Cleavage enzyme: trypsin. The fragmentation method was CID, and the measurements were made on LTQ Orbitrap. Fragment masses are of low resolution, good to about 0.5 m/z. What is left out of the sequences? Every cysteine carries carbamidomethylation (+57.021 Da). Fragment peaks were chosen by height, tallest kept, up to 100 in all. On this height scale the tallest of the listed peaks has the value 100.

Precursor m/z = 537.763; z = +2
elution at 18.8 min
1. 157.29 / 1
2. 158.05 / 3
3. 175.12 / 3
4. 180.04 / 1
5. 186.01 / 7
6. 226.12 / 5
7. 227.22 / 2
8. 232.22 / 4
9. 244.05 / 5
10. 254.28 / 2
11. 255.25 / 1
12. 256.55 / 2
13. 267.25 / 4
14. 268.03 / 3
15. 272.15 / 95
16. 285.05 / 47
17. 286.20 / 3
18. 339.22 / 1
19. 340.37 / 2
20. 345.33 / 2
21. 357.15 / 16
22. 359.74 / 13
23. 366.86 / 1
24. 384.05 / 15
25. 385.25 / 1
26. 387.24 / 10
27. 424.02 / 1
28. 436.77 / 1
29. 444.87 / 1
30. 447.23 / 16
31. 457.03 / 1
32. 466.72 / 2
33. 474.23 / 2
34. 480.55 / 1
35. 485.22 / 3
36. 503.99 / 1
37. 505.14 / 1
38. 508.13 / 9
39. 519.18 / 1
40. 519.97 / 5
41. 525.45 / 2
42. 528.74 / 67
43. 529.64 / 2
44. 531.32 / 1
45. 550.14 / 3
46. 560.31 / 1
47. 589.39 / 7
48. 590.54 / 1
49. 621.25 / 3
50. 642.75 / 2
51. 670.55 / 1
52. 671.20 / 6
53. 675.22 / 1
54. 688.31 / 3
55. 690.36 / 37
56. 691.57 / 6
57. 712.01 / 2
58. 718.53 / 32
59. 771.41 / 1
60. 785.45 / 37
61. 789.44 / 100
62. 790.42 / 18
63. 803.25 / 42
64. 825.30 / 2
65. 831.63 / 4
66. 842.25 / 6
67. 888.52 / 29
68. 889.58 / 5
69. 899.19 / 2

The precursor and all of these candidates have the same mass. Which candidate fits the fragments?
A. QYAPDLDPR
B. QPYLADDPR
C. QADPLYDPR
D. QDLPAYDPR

D - QDLPAYDPR. Matched ions (b and y): 8 for A, 7 for B, 8 for C and 14 for D.

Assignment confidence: near certain
Annotation:
158.05	y1-NH3
175.12	y1
226.12	b2-H2O
244.05	b2
272.15	y2
357.15	b3
359.74	y6²⁺
387.24	y3
508.13	b5-NH3
528.74	precursor-H2O²⁺
550.14	y4
621.25	y5
671.20	b6-NH3
688.31	b6
718.53	y6
803.25	b7